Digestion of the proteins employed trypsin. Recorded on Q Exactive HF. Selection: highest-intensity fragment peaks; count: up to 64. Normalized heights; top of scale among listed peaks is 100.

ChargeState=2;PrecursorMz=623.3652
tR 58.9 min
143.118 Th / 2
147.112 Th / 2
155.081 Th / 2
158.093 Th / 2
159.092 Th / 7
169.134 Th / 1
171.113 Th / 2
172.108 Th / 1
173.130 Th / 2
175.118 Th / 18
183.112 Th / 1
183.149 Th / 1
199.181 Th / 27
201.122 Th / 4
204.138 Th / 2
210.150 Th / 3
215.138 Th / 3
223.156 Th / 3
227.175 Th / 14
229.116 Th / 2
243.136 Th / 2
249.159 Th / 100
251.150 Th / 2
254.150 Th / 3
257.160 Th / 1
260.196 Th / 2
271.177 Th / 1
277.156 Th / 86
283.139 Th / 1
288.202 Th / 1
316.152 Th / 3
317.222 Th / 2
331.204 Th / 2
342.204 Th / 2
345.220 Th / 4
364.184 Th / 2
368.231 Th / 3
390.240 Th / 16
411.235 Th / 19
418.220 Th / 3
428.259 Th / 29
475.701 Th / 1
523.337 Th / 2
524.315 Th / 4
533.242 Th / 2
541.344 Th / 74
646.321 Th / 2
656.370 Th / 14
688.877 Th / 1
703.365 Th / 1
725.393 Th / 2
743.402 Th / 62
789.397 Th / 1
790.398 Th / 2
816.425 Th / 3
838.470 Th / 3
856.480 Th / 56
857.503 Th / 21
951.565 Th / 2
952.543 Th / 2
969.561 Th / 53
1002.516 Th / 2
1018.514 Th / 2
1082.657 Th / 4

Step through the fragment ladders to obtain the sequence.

The precursor ion at m/z 623.3652 carries charge 2+, so its neutral mass is 1244.716 Da.

y series read C-terminus first; origin at water plus a proton (19.018):
y1 175.118: +156.100 = R
y? 331.204: +156.086 = maybe R, or G + V; order not shown
y? 428.259: +97.055 = P
y? 541.344: +113.085 = L/I
y? 656.370: +115.026 = D
y? 743.402: +87.032 = S
y? 856.480: +113.078 = L/I
y? 969.561: +113.081 = L/I
y? 1082.657: +113.096 = L/I
Whole peptide (MH+) minus the last y ion: 163.07 = Y

b series from the N-terminal end, starting value H+ (1.007):
b2 277.156: +276.149 = maybe L/I + Y; order not shown
b3 390.240: +113.084 = L/I

What the steps support is YLLLSDLP<156.086>R; they leave the rest open. Any L could be I.

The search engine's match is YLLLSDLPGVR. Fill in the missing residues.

GV weighs 156.090, for the gap of 156.086.
The peptide's calculated mass is 1244.713 Da.

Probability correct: 99%
Identified fragments:
int. PG: 155.08
y1-NH3: 158.09
y1: 175.12
int. LS-H2O: 183.11
int. LL-CO: 199.18
int. LS: 201.12
int. LL: 227.18
int. DL: 229.12
a2: 249.16
int. PGV: 254.15
y2-NH3: 257.16
y5++: 271.18
b2: 277.16
int. LSD: 316.15
y3: 331.20
b3: 390.24
y4-NH3: 411.24
y4: 428.26
y5-NH3: 524.32
y5: 541.34
y6: 656.37
y7-H2O: 725.39
y7: 743.40
y8-H2O: 838.47
y8: 856.48
y9-H2O: 951.57
y9-NH3: 952.54
y9: 969.56
y10: 1082.66